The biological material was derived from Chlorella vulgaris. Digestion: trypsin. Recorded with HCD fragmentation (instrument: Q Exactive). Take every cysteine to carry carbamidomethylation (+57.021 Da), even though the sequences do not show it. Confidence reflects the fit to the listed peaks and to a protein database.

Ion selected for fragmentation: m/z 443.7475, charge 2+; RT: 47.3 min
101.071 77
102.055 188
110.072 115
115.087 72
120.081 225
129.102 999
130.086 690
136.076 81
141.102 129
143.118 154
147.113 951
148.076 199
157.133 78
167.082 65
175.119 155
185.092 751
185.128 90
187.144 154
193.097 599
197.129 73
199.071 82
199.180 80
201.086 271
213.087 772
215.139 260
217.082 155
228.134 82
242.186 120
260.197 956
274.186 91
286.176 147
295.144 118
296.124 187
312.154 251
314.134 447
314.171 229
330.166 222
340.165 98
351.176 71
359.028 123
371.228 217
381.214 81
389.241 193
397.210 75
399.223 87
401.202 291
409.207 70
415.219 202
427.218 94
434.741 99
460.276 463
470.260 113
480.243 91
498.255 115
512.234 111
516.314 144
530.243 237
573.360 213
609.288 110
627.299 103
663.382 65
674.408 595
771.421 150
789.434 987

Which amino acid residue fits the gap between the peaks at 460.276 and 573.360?
The interval measures 113.084 and matches leucine or isoleucine (L/I), residue mass 113.084.

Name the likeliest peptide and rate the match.
PDTLAELK
Certainty: 0.99
Not ruled out: none

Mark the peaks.
* 147.113 = y1
* 260.197 = y2
* 389.241 = y3
* 460.276 = y4
* 573.360 = y5
* 674.408 = y6
* 789.434 = y7
* 213.087 = b2
* 314.134 = b3
* 427.218 = b4
* 498.255 = b5
* 627.299 = b6
* 129.102 = y1-H2O
* 130.086 = y1-NH3
* 242.186 = y2-H2O
* 371.228 = y3-H2O
* 771.421 = y7-H2O
* 296.124 = b3-H2O
* 409.207 = b4-H2O
* 480.243 = b5-H2O
* 609.288 = b6-H2O
* 185.092 = a2
* 399.223 = a4
* 470.260 = a5
* 434.741 = p-H2O++
* 157.133 = internal LA-CO
* 185.128 = internal LA
* 187.144 = internal TL-CO
* 197.129 = internal TL-H2O
* 199.071 = internal DT-H2O
* 201.086 = internal AE
* 215.139 = internal TL
* 217.082 = internal DT
* 286.176 = internal TLA
* 312.154 = internal DTL-H2O
* 314.171 = internal LAE
* 330.166 = internal DTL
* 401.202 = internal DTLA
* 415.219 = internal TLAE
* 102.055 = imm. E